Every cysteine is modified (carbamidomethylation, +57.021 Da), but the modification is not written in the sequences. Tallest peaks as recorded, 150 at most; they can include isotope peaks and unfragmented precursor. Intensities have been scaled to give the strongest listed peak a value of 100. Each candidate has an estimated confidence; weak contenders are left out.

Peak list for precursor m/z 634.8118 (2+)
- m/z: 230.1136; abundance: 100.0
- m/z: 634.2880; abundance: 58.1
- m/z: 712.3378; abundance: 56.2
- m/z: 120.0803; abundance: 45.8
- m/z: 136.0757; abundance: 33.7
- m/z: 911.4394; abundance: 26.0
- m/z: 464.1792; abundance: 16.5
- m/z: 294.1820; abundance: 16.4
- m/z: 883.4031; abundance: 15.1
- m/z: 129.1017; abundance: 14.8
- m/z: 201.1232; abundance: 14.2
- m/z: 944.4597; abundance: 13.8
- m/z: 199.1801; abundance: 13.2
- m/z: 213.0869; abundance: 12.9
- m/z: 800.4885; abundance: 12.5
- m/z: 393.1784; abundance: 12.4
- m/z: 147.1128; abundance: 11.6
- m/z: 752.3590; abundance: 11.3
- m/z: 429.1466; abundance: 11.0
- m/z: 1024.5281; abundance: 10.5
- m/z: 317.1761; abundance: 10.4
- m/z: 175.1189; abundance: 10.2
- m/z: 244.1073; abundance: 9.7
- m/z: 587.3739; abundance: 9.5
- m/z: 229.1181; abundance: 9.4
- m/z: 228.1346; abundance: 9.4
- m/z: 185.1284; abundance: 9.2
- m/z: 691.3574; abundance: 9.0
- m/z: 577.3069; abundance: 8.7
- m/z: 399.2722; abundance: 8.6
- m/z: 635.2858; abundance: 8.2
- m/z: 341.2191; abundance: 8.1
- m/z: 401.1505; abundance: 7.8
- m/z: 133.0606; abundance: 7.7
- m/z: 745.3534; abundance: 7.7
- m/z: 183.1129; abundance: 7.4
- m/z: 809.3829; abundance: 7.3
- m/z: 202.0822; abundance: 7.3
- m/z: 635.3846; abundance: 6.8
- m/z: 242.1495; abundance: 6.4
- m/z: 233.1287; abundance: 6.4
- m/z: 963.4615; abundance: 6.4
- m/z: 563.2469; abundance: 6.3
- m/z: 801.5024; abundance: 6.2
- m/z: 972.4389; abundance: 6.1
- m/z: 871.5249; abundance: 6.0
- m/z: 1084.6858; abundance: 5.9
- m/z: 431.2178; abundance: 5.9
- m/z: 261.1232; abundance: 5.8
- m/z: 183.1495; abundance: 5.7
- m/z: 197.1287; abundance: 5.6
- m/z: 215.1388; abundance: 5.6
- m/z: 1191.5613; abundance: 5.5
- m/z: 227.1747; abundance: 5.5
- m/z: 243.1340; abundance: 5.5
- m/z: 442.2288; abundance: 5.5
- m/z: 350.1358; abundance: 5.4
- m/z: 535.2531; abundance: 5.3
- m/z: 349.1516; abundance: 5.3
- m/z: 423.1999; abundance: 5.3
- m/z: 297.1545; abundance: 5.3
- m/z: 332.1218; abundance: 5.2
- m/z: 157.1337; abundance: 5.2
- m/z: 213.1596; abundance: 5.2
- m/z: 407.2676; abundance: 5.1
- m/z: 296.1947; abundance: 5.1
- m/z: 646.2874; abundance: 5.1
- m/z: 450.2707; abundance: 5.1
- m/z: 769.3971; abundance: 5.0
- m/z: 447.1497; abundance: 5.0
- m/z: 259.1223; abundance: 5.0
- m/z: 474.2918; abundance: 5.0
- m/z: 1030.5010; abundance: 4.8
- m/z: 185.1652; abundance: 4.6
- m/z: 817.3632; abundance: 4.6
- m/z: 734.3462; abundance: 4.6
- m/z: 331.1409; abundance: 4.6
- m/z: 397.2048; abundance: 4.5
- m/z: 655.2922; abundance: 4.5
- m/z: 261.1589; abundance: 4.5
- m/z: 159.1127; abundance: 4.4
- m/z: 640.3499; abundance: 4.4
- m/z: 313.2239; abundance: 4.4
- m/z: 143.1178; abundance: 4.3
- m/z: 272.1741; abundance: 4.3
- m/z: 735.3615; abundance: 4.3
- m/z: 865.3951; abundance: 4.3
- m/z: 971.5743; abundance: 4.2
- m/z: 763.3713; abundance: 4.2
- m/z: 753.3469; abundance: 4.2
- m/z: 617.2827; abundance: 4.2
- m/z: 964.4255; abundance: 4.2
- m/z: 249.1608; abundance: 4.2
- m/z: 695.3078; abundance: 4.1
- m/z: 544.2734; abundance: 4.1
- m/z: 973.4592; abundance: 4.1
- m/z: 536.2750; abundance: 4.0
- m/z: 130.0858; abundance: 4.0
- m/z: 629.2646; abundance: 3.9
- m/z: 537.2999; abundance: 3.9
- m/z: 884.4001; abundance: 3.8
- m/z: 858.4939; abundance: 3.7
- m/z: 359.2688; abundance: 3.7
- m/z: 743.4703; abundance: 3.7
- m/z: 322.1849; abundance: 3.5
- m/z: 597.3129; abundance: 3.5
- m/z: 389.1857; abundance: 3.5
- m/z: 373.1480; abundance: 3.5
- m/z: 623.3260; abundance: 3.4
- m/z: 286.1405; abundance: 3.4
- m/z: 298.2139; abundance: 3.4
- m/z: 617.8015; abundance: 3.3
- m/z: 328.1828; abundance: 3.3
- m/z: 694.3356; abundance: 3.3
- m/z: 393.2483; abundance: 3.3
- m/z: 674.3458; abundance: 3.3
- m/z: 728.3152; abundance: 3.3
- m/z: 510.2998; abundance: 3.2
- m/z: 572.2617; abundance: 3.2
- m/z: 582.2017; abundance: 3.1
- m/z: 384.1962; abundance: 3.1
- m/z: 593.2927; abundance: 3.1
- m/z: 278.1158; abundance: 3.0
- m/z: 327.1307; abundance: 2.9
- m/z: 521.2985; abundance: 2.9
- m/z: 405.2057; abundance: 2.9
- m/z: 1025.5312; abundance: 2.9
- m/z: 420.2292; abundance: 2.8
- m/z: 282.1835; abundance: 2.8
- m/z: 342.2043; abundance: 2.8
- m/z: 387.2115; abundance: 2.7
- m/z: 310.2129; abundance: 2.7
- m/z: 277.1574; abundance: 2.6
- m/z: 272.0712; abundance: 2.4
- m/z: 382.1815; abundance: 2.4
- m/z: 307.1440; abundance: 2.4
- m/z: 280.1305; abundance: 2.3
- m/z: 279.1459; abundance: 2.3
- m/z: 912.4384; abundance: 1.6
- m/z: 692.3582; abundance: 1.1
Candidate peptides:
  NSFDVLSIYPN (0.99)
Mods: none
Molecular formula: C58H85N13O19
Theoretical neutral mass: 1267.6085 Da
Error: +0.5 ppm
From protein: MD-2-related lipid-recognition domain-containing protein (g.9919, A0A1B6GY04)
Position in protein: 121-131
Precursor neutral mass: 1267.609 Da
Specificity: one end was not made by the enzyme
Residues whose order the peaks leave open: N1-S2
Identified fragments:
230.1136	y(2)
120.0803	immonium F
136.0757	immonium Y
464.1792	b(4)
213.0869	y(2)-NH3
393.1784	y(3)
133.0606	y(1)
745.3534	b(7)-H2O
202.0822	b(2)
563.2469	b(5)
350.1358	internal SFD
535.2531	a(5)
349.1516	b(3)
332.1218	b(3)-NH3
447.1497	b(4)-NH3
331.1409	b(3)-H2O
763.3713	b(7)
593.2927	y(5)

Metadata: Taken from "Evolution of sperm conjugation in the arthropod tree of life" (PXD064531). Conditions of this sample: organism: Cuerna striata; material: spermatostyles (pooled from several males); extract: SDS-PAGE gel slice, in-gel tryptic digest; fraction: gel slice 4. The sample was digested using trypsin. Instrument | Orbitrap Fusion Lumos.